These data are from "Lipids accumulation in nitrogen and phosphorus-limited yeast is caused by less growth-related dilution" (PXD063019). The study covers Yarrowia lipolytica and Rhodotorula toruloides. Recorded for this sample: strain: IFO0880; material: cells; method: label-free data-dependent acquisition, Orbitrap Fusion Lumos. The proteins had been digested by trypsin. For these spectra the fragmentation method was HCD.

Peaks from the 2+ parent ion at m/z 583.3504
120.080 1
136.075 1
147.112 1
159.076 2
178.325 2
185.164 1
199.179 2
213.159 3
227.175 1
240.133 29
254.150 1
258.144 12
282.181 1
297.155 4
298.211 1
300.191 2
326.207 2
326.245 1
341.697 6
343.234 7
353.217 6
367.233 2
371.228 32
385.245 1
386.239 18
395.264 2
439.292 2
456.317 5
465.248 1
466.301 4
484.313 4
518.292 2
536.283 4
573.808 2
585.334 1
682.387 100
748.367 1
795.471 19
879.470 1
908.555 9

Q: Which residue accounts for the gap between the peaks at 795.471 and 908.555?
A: With a residue mass of 113.084, leucine or isoleucine (L/I) matches the gap of 113.084.

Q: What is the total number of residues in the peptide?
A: It has 12 residues.

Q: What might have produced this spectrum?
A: ASVLIPAQPAAK [0.99]

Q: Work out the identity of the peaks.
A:
y1	147.112
b2	159.076
internal-VL-CO	185.164
internal-LI-CO	199.179
internal-VL	213.159
internal-LI	227.175
b3-H2O	240.133
b3	258.144
internal-IPA	282.181
internal-PAQ	297.155
internal-SVL	300.191
internal-VLI	326.245
y7 2+	341.697
a4	343.234
b4-H2O	353.217
b4	371.228
y4	386.239
internal-LIPA	395.264
a5	456.317
internal-PAQPA	465.248
b5-H2O	466.301
b5	484.313
internal-PAQPAA	536.283
y6	585.334
y7	682.387
y8	795.471
y9	908.555

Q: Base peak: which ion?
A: m/z 682.387, ion y7, the last 7 residues (PAQPAAK), charge 1+.